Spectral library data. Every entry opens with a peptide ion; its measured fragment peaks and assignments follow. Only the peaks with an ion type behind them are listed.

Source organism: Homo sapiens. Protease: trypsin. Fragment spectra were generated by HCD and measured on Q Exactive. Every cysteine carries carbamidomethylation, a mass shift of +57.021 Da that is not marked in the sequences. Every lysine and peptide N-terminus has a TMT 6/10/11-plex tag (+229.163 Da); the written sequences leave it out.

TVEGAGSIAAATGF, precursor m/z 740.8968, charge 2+
120.081	13	immonium F
143.082	10	int. AA
159.076	11	int. TG
166.086	9	y1
223.108	13	y2
230.171	29	intact tag
324.157	10	y3
377.184	10	y4-18
559.329	16	b3
616.354	14	b4
687.391	17	b5
744.412	25	b6
803.452	16	a7
813.434	60	b7-18
831.445	100	b7
926.516	13	b8-18
944.528	25	b8
1015.567	27	b9
Conf.: 99%